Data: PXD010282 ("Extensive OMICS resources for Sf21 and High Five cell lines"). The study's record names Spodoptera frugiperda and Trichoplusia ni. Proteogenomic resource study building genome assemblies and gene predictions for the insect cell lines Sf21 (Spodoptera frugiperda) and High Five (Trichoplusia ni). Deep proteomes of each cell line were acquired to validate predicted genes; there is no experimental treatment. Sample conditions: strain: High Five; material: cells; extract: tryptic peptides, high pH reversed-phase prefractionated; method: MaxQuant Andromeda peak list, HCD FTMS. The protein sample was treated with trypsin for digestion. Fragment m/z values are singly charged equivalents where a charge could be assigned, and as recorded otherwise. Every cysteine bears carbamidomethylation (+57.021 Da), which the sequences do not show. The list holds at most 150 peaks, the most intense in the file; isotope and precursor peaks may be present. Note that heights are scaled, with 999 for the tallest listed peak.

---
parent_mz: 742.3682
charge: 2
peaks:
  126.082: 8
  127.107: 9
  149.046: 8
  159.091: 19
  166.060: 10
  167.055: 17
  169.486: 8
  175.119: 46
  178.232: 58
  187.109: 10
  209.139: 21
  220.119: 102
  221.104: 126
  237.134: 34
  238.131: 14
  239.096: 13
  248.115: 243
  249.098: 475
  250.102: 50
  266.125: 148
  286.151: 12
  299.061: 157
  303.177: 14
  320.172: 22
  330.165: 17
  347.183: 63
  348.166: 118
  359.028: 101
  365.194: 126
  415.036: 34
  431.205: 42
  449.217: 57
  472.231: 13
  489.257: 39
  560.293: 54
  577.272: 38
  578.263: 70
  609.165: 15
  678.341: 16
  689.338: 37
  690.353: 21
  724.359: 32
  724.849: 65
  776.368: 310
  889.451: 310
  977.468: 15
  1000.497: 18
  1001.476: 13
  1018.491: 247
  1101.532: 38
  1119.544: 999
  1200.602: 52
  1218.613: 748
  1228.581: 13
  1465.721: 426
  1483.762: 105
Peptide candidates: {"QHVTEISEAWQR": "secure"}
Modifications: none; Calculated monoisotopic mass: 1482.7215 Da; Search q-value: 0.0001; Protein: Ecotropic viral integration site 5 ortholog isoform X1 (LOC113495583, A0A7E5VPF0); Location: 582-593; Organism: Trichoplusia ni; Order not shown by the fragments: none
Peak annotations: 1119.544 (y9); 1218.613 (y10); 249.098 (b2-NH3); 889.451 (y7); 776.368 (y6); 1018.491 (y8); 248.115 (b2-H2O); 266.125 (b2); 365.194 (b3); 348.166 (b3-NH3); 578.263 (b5-NH3); 347.183 (b3-H2O); 449.217 (b4-NH3); 560.293 (y4); 1200.602 (y10-H2O); 250.102 (b2-NH3 iso1); 175.119 (y1); 489.257 (y3); 577.272 (b5-H2O); 1101.532 (y9-H2O); 689.338 (y5); 237.134 (HV internal); 690.353 (b6-H2O); 209.139 (HV-CO internal); 159.091 (imm. W); 330.165 (VTE internal); 678.341 (y11^2+); 977.468 (b9-H2O); 238.131 (a2); 303.177 (y2); 1001.476 (y8-NH3); 472.231 (y3-NH3); 286.151 (y2-NH3)